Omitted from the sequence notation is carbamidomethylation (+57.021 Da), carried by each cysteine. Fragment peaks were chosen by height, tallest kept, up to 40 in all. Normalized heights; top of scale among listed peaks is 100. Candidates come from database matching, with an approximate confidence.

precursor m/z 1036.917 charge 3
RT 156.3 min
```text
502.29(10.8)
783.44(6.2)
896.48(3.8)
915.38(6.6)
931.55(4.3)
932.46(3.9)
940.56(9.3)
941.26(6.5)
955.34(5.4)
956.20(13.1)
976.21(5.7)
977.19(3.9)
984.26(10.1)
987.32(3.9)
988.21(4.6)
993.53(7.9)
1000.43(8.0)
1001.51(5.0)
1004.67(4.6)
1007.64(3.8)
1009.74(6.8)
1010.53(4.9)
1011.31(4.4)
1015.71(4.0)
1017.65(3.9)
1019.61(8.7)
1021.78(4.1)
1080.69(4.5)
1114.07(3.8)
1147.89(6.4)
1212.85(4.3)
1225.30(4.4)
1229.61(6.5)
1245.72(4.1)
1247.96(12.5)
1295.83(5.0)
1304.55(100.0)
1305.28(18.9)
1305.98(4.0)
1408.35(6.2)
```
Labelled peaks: 502.29 is y4 | 1000.43 is y9 | 1229.61 is y12 | 783.44 is b7 | 896.48 is b8 | 1009.74 is b9 | 1080.69 is b10 | 940.56 is b18^2+ | 984.26 is b19^2+ | 1019.61 is b20^2+ | 1147.89 is b23^2+ | 1247.96 is b25^2+ | 1304.55 is b26^2+ | 1001.51 is y9 M+1
Candidate peptides:
#1 RVTIPTDLIASSGDIIKVSAAGKEALPSWL (very likely, 90%)
Elemental formula: C140H234N36O43; Matched intensity: 58%; Protein: Dystroglycan 1 (DAG1, Q14118); Species: Homo sapiens; Observed mass: 3107.729 Da

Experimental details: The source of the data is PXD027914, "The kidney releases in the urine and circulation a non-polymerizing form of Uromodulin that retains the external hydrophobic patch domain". Origin (species): Homo sapiens. Digested with chymotrypsin. Precursors were fragmented using CID. The fragment scans are low resolution (about ±0.5 m/z).